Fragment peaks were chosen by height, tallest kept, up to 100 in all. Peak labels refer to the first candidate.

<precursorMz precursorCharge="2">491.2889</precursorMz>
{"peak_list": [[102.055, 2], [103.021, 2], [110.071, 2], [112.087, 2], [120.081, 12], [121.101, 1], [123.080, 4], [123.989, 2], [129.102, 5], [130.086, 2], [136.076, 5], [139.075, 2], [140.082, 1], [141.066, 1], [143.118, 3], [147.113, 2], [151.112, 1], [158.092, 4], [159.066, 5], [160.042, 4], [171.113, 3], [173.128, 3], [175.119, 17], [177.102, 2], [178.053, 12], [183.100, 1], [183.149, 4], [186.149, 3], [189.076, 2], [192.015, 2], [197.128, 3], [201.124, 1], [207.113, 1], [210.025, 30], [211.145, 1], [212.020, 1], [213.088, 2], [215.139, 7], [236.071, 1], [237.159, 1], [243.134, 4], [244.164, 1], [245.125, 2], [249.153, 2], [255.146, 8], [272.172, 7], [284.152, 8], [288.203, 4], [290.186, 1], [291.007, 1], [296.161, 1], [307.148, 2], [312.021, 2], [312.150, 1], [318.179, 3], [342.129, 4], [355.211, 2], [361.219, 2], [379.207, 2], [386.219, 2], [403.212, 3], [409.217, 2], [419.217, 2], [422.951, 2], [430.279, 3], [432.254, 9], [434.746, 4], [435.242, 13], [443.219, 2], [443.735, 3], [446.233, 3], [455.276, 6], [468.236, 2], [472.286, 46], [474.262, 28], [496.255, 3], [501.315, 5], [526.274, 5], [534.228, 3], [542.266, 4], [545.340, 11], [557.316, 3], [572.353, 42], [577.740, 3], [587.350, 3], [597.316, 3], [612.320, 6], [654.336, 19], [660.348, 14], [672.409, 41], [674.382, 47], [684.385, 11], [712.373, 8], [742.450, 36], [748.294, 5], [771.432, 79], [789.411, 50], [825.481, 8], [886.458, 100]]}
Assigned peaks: 175.119 (y1) | 288.203 (y2) | 474.262 (y4) | 587.350 (y5) | 674.382 (y6) | 771.432 (y7) | 386.219 (y7 2+) | 434.746 (y8 2+) | 211.145 (b2) | 158.092 (y1-NH3) | 290.186 (b3-H2O) | 183.149 (a2) | 102.055 (E immonium) | 112.087 (R-NH3 immonium)
Best hit: LPPSIGELR, high, 99%
PTMs: none
Formula: C44H76N12O13
Share of listed intensity explained: 23%
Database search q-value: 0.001
Protein: Disease resistance R13L4/SHOC-2-like LRR domain-containing protein (CHLRE_04g231614v5, A0A2K3DUZ3)
Residues: 304-312
Organism: Chlamydomonas reinhardtii
Neutral mass: 980.563 Da

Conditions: Taxonomy: Chlamydomonas reinhardtii. Sample conditions: material: isolated lipid droplets; treatment: nitrogen starvation; genotype: abhd1-1 knockout. Proteolytic enzyme: trypsin. Recorded on Q Exactive HF.